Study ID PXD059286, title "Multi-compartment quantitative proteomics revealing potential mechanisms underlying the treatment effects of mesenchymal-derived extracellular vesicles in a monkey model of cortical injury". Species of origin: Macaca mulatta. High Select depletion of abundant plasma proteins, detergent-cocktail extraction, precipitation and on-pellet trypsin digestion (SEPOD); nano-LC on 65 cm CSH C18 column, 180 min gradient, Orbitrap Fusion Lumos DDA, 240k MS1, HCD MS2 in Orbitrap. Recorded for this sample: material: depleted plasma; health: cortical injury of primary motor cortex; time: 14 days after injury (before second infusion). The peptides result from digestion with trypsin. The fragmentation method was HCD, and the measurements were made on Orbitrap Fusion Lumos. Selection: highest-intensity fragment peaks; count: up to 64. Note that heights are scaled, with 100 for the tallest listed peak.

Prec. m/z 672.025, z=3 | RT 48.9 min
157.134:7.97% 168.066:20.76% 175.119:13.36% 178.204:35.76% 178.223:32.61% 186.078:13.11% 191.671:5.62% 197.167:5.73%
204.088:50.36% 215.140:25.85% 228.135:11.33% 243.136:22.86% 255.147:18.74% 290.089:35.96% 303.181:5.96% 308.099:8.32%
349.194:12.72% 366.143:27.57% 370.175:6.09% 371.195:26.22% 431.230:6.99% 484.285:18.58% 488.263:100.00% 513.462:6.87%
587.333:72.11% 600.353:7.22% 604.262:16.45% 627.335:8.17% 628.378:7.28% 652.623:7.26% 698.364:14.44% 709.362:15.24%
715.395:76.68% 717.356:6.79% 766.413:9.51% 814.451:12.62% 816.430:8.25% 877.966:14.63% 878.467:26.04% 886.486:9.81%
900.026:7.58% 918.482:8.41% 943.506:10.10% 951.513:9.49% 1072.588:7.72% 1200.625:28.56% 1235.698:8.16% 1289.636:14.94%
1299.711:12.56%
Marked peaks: y1 (175.119), y2 (303.181), y3 (431.230), y4 (488.263), y5 (587.333), y6 (715.395), y7 (814.451), y8 (943.506), y12 (1289.636), y13^2 (709.362), y16^2 (886.486), b2 (243.136), b3 (371.195), b4 (484.285), b11 (1200.625), b12 (1299.711), y6-NH3 (698.364), y16-NH3^2 (877.966), a2 (215.140), int VQ (228.135), y16-NH3^2 iso1 (878.467)
Match: IEQIIKSGSDEVQVGQQR, 99%
Molecular formula: C84H144N26O31 | Calculated mass: 2013.0491 Da | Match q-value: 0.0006 | Order not fixed by the main ion series: I1-E2, S7-D10